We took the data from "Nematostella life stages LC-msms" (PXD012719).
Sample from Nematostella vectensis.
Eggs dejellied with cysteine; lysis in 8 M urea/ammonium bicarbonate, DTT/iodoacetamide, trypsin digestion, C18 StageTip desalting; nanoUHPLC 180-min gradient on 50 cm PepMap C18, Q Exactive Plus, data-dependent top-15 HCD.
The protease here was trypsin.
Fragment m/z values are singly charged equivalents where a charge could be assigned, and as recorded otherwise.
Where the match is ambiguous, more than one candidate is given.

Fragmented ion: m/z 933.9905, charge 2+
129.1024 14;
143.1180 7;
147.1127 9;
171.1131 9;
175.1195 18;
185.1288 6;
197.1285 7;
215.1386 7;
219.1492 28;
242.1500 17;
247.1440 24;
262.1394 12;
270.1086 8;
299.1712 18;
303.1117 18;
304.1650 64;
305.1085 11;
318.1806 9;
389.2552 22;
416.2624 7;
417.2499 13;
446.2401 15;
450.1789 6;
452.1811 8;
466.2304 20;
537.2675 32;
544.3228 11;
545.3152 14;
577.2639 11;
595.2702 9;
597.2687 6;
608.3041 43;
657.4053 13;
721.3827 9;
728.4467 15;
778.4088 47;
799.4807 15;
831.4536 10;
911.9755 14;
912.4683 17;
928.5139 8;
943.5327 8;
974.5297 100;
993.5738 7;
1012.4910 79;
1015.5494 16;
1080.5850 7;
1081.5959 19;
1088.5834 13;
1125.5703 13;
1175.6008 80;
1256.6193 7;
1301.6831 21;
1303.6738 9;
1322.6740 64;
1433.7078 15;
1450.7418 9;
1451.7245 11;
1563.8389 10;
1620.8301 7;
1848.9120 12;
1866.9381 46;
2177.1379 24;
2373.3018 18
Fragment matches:
y1 +K	147.11
y2 +D	262.14
y4 +GF	466.23
y5 +A	537.27
y6 +A	608.30
y7 +L	721.38
y8 +G	778.41
y10 +PV	974.53
y11 +N	1088.58
y12 +S	1175.60
y13 +F	1322.67
y14 +Q	1450.74
y16 +GL	1620.83
b2 +VF	247.14
b3 +G	304.17
b4 +L	417.25
y1-H2O	129.10
y14-NH3	1433.71
a2	219.15
a4	389.26
GL-CO internal	143.12
GL internal	171.11
LA internal	185.13
PV internal	197.13
LQ internal	242.15
GLQ internal	299.17
FGL internal	318.18
FGLQ internal	446.24
Candidate sequences:
#1 VFGLQFSNPVGLAAGFDK: secure
Molecular formula: C88H131N21O24
Error: -0.6 ppm
Backbone bonds with an ion: 14 of 17
Source protein: Dihydroorotate dehydrogenase (quinone), mitochondrial (NEMVEDRAFT_v1g171857, A7SLG1)
Location: 84-101
Order not fixed by the main ion series: V1-F2, P9-V10, G15-F16